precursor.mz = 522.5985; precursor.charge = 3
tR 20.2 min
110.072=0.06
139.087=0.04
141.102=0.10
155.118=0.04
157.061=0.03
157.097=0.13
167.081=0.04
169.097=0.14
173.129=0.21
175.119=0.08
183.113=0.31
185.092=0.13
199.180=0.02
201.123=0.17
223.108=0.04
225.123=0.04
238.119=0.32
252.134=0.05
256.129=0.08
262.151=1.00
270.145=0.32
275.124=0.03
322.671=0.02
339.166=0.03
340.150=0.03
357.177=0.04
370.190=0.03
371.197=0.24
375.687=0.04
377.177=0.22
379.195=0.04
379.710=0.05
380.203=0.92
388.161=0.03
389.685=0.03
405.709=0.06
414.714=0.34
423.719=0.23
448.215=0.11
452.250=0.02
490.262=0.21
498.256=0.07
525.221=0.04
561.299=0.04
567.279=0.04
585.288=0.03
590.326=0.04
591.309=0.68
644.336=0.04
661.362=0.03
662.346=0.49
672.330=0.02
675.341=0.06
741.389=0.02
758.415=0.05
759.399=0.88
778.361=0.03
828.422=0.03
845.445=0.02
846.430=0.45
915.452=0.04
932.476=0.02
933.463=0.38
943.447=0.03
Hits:
1) SYHHPGVLNIGSER (90%)
Theoretical neutral mass: 1564.7746 Da; Precursor error: -0.6 ppm; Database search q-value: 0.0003; Observed mass: 1564.774 Da; Order taken from the database: S1-H3, P5-G6, G11-E13
Explained peaks:
175.119,y1
448.215,y4
561.299,y5
675.341,y6
388.161,b3
525.221,b4
340.150,b6^2+
778.361,b7
389.685,b7^2+
223.108,a2
110.072,imm. H
Probably co-isolated: LSSPATLNSR [z=2] - b2 201.123, y2 262.151, y5 590.326, y6 661.362, y7 758.415, y8 845.445, y9 932.476

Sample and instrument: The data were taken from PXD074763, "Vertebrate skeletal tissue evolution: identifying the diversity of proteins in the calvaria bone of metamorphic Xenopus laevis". Organism of origin: Xenopus laevis. Experimental condition: material: calvaria bone (frontoparietal); time: stage NF60 (metamorphic tadpole). The sample was digested using trypsin. The peptide ions were fragmented by HCD; the mass spectrometer was Q Exactive HF-X.